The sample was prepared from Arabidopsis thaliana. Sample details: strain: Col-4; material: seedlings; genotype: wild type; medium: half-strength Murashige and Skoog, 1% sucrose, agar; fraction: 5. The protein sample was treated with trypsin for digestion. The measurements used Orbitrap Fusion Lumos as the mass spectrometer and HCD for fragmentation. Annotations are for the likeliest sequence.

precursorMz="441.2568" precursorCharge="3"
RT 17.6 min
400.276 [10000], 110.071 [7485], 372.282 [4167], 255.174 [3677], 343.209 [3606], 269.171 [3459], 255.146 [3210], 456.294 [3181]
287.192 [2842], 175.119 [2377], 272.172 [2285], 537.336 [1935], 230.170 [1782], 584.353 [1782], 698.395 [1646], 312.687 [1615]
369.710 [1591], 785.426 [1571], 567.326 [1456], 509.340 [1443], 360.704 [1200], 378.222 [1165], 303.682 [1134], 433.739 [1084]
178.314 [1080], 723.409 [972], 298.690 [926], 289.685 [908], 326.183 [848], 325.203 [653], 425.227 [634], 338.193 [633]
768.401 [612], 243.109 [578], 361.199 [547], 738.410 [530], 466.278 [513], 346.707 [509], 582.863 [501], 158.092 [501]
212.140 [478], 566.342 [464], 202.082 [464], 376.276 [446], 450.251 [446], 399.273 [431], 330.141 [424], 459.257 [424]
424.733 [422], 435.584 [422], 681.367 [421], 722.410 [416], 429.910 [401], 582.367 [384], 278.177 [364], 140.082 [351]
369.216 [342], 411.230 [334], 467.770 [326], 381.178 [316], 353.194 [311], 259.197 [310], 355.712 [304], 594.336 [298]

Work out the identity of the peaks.
y1+ +R (175.119), y2+ +P (272.172), y3+ +A (343.209), y4+ +I (456.294), y5+ +Q (584.353), y6+ +N (698.395), y7+ +S (785.426), b1+ +[TMT6plex]-G (287.192), b2+ +L (400.276), b3+ +H (537.336), b3++ (269.171), b4++ +S (312.687), b5+ +N (738.410), b5++ (369.710), b6++ +Q (433.739), y1-NH3+ (158.092), y2-NH3+ (255.146), y3-NH3+ (326.183), y5-NH3+ (567.326), y6-NH3+ (681.367), y7-NH3+ (768.401), b4-H2O++ (303.682), b5-H2O++ (360.704), b5-NH3++ (361.199), b6-H2O++ (424.733), b6-NH3++ (425.227), a1+ (259.197), a2+ (372.282), a3+ (509.340), parent-NH3+++ (435.584), int SN (202.082), int NQ (243.109), int SNQ (330.141), Imm-H (110.071), intact tag (230.170)

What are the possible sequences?
#1 [TMT6plex]-GLHSNQIAPR (prob. 99%)

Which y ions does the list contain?
y1, y2, y3, y4, y5, y6 and y7.

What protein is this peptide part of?
Stromal processing peptidase, chloroplastic (SPP, Q9FIH8), residues 1138 to 1147 (not unique: other genes encoding it, 3).